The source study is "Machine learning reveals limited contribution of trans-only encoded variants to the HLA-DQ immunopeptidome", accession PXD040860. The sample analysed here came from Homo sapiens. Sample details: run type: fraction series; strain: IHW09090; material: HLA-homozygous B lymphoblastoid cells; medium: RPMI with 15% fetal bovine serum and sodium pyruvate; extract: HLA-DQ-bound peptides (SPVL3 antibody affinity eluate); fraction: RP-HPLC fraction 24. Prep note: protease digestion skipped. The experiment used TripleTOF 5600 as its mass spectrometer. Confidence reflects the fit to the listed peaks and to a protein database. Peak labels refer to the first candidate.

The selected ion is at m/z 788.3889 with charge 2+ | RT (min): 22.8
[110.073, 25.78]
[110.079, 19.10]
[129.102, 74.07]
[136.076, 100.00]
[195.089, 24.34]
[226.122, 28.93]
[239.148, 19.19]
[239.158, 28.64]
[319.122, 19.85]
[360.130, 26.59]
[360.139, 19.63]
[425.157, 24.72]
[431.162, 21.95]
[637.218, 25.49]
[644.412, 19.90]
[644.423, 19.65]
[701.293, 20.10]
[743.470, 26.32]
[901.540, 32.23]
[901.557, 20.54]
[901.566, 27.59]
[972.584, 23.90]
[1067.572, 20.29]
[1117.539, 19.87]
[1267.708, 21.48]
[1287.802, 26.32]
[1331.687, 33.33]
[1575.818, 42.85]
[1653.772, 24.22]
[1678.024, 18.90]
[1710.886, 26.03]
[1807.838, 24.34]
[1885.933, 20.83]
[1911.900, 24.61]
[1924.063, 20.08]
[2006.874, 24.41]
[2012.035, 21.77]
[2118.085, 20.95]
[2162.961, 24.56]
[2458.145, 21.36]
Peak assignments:
644.41	y6
743.47	y7 +V
901.54	y9 +SA
972.58	y10 +A
1331.69	y13 +PDM[+15.9949]
Suggested sequence: EDPDM[+15.9949]ASAVAAIRTL - 90%
Modifications: oxidation on M5; Precursor mass error: +1.4 ppm; Matched intensity: 13%; Bonds covered: 5 of 14; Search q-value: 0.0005; From protein: Translation initiation factor eIF2B subunit alpha (EIF2B1, Q14232); Position in protein: 16-30; Species: Homo sapiens; Neutral mass: 1574.763 Da